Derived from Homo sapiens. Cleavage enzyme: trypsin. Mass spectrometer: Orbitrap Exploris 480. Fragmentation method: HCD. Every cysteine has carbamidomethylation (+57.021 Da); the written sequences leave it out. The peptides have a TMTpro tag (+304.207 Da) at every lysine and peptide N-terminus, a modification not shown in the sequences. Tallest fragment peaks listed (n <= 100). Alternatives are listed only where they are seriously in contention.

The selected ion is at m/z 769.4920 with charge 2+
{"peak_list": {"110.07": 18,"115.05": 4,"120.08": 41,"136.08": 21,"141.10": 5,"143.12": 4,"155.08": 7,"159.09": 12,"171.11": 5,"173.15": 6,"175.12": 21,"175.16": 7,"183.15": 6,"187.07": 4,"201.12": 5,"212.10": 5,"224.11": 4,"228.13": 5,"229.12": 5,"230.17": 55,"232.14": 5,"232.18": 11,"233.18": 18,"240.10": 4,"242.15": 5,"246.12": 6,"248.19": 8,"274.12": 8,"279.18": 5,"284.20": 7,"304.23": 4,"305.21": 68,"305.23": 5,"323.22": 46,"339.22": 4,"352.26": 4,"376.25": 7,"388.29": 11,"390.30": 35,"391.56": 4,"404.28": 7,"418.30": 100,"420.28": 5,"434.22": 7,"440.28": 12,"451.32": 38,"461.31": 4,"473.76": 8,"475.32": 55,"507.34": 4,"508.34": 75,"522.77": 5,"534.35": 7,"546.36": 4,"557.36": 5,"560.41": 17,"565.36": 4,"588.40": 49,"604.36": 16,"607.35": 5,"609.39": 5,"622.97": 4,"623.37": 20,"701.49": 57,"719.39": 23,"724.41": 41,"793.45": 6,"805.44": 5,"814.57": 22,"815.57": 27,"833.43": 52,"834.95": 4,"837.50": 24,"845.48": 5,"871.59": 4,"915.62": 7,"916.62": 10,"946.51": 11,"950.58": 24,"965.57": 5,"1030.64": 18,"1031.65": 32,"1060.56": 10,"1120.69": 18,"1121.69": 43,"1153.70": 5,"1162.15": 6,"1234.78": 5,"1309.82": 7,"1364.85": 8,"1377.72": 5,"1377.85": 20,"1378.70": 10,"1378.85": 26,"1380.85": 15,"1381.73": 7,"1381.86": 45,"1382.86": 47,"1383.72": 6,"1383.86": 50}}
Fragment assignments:
internal-GIL 284.20
cleaved tag 305.21
a(1) 390.30
b(1) 418.30
y(1) 451.32
b(2) 475.32
y(2) 508.34
a(3) 560.41
b(3) 588.40
y(3) 623.37
b(4) 701.49
y(4) 724.41
b(5) 814.57
y(5) 837.50
b(6) 915.62
y(6) 950.58
b(7) 1030.64
y(8) 1120.69
Peptide candidates: {"IGILITDGK": "99%"}
Formula: C58[13C]14H126N12[15N]4O19 | Calculated monoisotopic mass: 1536.9736 Da | Error: -2.7 ppm | Intensity explained: 40% | Protein: Collagen alpha-1(XIV) chain (COL14A1, Q05707) | Protein positions: 262-270 | Organism: Homo sapiens | Measured neutral mass: 1536.969 Da